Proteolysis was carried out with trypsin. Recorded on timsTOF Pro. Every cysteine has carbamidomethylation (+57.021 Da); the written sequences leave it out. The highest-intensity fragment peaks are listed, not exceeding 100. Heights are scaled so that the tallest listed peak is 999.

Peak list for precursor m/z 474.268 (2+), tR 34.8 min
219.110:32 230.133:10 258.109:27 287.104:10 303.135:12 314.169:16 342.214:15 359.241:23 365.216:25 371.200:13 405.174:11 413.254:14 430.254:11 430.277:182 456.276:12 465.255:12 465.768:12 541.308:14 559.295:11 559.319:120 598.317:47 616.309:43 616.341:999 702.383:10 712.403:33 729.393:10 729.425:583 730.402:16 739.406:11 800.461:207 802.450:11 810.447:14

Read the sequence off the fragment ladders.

The precursor is at m/z 474.268, its charge is 2+, and its neutral mass is 946.521 Da.

y ladder from the C-terminus, baseline water + proton = 19.018:
y? 359.241: +340.223 = an unresolved gap
y? 430.277: +71.036 = A
y? 559.319: +129.042 = E
y? 616.341: +57.022 = G
y? 729.425: +113.084 = L/I
y? 800.461: +71.036 = A
How far from the last y ion to MH+? 147.07 = F

In the b series, reading runs from the N-terminus and begins at a proton (1.007):
b2 219.110: +218.103 = perhaps A + F (order unknown)
b? 702.383: +483.273 = an unresolved gap
End of the b ladder to MH+ - H2O: 227.14 = perhaps A + R, or L/I + N, or Q + V (order unknown)

Given the precursor mass, the b ion at 702.383 and the y ion at 359.241 break bonds that are 113.09 apart: L/I

Partial sequence: FALGEAL[227.14]. L stands for leucine or isoleucine, which have the same mass.

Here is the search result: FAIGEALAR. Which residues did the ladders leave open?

- AR: calculated 227.138, observed 227.14
Its calculated mass is 946.524 Da, and the precursor gives 946.521.

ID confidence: firm, 99%
Marked peaks: 219.110 is b2; 258.109 is GEA internal; 314.169 is EAL internal; 342.214 is y3-NH3; 359.241 is y3; 365.216 is y7 2+; 413.254 is y4-NH3; 430.277 is y4; 541.308 is y5-H2O; 559.319 is y5; 616.341 is y6; 702.383 is b7; 712.403 is y7-NH3; 729.425 is y7; 800.461 is y8